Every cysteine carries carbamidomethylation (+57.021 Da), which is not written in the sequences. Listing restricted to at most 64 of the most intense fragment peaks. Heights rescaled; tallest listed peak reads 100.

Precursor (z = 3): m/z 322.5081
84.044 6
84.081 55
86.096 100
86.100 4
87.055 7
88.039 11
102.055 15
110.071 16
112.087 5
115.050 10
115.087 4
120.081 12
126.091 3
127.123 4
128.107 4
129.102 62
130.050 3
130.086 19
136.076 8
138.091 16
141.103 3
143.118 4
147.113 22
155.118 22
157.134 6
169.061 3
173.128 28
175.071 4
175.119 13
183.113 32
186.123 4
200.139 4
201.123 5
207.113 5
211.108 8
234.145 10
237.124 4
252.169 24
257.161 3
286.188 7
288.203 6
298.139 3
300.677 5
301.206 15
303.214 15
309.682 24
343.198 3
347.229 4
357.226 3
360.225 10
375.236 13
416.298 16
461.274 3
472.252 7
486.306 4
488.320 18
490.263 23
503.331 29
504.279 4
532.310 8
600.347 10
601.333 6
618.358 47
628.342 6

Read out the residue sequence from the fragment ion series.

Precursor (3+) at m/z 322.5081: neutral mass 964.502 Da.

Reading the y ions from the C-terminus, with water plus a proton (19.018) as the start:
y1 147.113: +128.095 = K
y2 303.214: +156.101 = R
y3 416.298: +113.084 = L/I
y4 503.331: +87.033 = S
y5 618.358: +115.027 = D
Delta (MH+ - last y): 347.15 = an unresolved gap

These singly charged ions give only part of the sequence: <347.15>DSLRK. Mass does not tell L from I, so L stands for either.

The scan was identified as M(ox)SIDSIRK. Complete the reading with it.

The gap of 347.15 is M(ox)SI, calculated 347.151.
Peptide mass: 964.501 Da (calculated).

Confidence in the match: 99%
Matched peaks: 84.081 imm(K-NH3), 86.096 imm(L/I), 88.039 imm(D), 112.087 imm(R-NH3), 129.102 y1-H2O, 130.086 y1-NH3, 147.113 y1, 200.139 y3-NH3++, 252.169 y4++, 286.188 y2-NH3, 300.677 y5-H2O++, 303.214 y2, 309.682 y5++, 357.226 internal SIR, 416.298 y3, 472.252 internal DSIR, 486.306 y4-NH3, 503.331 y4, 600.347 y5-H2O, 601.333 y5-NH3, 618.358 y5